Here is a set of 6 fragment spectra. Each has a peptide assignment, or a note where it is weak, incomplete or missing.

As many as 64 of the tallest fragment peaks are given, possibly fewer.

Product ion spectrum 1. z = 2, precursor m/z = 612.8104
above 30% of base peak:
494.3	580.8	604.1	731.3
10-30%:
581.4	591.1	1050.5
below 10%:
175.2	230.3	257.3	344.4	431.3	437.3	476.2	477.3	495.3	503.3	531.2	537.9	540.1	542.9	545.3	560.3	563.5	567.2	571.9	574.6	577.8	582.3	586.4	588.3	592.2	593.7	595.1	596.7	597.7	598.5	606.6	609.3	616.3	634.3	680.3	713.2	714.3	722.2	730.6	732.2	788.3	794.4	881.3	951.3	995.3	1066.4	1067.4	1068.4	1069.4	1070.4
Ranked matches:
- [TMT6plex]-NSNAN[Deamidated]GYVR | 0.99
Labelled peaks: y4 = 494.3, y5 = 609.3, y7 = 794.4, y8 = 881.3, b2 = 431.3, b3 = 545.3, b4 = 616.3, b5 = 731.3, b6 = 788.3, b7 = 951.3, b8 = 1050.5, y5-H2O = 591.1, b5-H2O = 713.2, a4 = 588.3, parent-H2O²⁺ = 604.1, y4 13C = 495.3, b5 13C = 732.2

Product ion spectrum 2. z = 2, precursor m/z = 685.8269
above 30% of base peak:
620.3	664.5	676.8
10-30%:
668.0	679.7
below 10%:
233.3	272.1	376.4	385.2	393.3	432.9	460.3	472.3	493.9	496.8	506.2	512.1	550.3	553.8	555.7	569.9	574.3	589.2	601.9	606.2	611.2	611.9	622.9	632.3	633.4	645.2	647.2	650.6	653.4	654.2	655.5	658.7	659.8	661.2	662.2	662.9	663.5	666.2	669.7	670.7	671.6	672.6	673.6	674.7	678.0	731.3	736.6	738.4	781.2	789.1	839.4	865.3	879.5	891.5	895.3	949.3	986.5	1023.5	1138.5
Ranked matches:
- [TMT6plex]-YIC[Carbamidomethyl]DNQDTI | 0.85
Labelled peaks: y7 = 865.3, b2 = 506.2, b3 = 666.2, b5 = 895.3, b6 = 1023.5, b7 = 1138.5, parent-H2O²⁺ = 676.8

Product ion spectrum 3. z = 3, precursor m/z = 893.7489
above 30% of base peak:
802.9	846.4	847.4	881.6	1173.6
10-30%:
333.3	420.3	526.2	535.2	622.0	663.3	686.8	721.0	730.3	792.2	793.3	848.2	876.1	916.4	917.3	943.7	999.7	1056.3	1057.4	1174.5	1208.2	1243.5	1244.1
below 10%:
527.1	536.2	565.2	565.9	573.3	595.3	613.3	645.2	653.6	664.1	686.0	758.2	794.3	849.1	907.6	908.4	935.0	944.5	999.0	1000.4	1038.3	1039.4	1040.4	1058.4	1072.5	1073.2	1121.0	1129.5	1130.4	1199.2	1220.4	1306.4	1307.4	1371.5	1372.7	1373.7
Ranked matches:
- [TMT6plex]-NTQC[Carbamidomethyl]IPEGLESYYTEQDSSAR via the M+2 peak | 0.75
- [TMT6plex]-N[Deamidated]TQC[Carbamidomethyl]IPEGLESYYTEQDSSAR via the M+1 peak | 0.20
A deamidated peptide is hard to tell from a heavier isotope of the unmodified one.
Labelled peaks (first sequence): y3 = 333.3, y4 = 420.3, y5 = 535.2, y6 = 663.3, y7 = 792.2, y9 = 1056.3, y11 = 1306.4, y11²⁺ = 653.6, y16²⁺ = 916.4, b3 = 573.3, b5 = 846.4, b7 = 1072.5, b9²⁺ = 622.0, b10 = 1371.5, b10²⁺ = 686.8, b11²⁺ = 730.3, b14²⁺ = 943.7, y9-H2O = 1038.3, y9-NH3 = 1039.4, b11-H2O²⁺ = 721.0, b15-H2O²⁺ = 999.0, y5 13C = 536.2, b5 13C = 847.4, y9 13C = 1057.4, b10 13C = 1372.7

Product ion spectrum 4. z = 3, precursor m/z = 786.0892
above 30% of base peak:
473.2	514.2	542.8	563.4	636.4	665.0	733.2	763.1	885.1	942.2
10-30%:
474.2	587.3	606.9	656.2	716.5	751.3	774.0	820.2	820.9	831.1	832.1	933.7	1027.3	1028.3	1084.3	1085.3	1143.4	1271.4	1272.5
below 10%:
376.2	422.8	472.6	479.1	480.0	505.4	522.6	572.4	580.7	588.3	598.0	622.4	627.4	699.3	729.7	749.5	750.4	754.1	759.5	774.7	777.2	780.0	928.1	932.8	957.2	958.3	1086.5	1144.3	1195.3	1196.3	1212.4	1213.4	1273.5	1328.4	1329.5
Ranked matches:
- [TMT6plex]-LHGC[Carbamidomethyl]FLSVQGPVDENPK[TMT6plex] via the M+1 peak | 0.99
Labelled peaks: y1 = 376.2, y2 = 473.2, y3 = 587.3, y5 = 831.1, y7 = 1027.3, y7²⁺ = 514.2, y8 = 1084.3, y8²⁺ = 542.8, y9 = 1212.4, y9²⁺ = 606.9, b6 = 957.2, b6²⁺ = 479.1, b7²⁺ = 522.6, b8 = 1143.4, b8²⁺ = 572.4, b9 = 1271.4, b9²⁺ = 636.4, b10 = 1328.4, b10²⁺ = 665.0, b12²⁺ = 763.1, b13²⁺ = 820.2, b14²⁺ = 885.1, b15²⁺ = 942.2, b8-H2O²⁺ = 563.4, b15-H2O²⁺ = 932.8, y2 13C = 474.2, y3 13C = 588.3, y5 13C = 832.1, b6 13C = 958.3, y7 13C = 1028.3, y8 13C = 1085.3, b8 13C = 1144.3, y9 13C = 1213.4, b10 13C = 1329.5

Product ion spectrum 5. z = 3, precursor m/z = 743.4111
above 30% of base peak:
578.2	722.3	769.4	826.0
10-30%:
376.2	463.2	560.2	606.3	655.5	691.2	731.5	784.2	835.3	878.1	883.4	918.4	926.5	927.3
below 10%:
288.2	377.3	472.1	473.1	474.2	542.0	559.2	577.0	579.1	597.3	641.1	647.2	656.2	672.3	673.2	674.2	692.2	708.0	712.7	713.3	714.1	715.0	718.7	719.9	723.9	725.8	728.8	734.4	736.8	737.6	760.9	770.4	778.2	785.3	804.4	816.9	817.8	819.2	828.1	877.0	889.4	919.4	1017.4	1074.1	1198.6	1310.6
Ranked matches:
- [TMT6plex]-ELSPQPSNEVNLLDSK[TMT6plex] | 0.99
Labelled peaks: y1 = 376.2, y2 = 463.2, y3 = 578.2, y4 = 691.2, y5 = 804.4, y6 = 918.4, y7 = 1017.4, y13²⁺ = 835.3, b2 = 472.1, b3 = 559.2, b5 = 784.2, b9²⁺ = 606.3, b10 = 1310.6, b10²⁺ = 655.5, b11²⁺ = 712.7, b12²⁺ = 769.4, b13²⁺ = 826.0, b14²⁺ = 883.4, y3-H2O = 560.2, y4-H2O = 673.2, b13-H2O²⁺ = 816.9, y15-H2O²⁺ or b15²⁺ = 926.5, y1 13C = 377.3, y3 13C = 579.1, y4 13C = 692.2, b5 13C = 785.3, y6 13C = 919.4

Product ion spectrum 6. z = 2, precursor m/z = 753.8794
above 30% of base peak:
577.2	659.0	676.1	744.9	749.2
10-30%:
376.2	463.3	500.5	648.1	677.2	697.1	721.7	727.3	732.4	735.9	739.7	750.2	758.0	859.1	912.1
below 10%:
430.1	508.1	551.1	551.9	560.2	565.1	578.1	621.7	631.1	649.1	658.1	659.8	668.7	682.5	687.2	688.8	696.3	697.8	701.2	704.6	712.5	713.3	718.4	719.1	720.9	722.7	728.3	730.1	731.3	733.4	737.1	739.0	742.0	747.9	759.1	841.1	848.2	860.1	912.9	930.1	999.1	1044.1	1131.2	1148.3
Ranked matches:
- [TMT6plex]-DYC[Trioxidation]VTANSK[TMT6plex] | 0.90
Labelled peaks: y1 = 376.2, y2 = 463.3, y3 = 577.2, y4 = 648.1, y5 = 749.2, y6 = 848.2, b2 = 508.1, b3 = 659.0, b4 = 758.0, b5 = 859.1, b6 = 930.1, b7 = 1044.1, b8 = 1131.2, y3-NH3 = 560.2, b5-H2O = 841.1, a4 = 730.1, parent-H2O²⁺ = 744.9, y3 13C = 578.1, y4 13C = 649.1, b3 13C = 659.8, y5 13C = 750.2, b4 13C = 759.1, b5 13C = 860.1

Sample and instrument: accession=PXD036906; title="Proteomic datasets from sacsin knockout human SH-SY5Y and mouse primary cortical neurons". Biological source: Mus musculus. Protease used: trypsin. Fragmentation by CID. Low-resolution MS/MS; allow 0.5 m/z on fragment masses.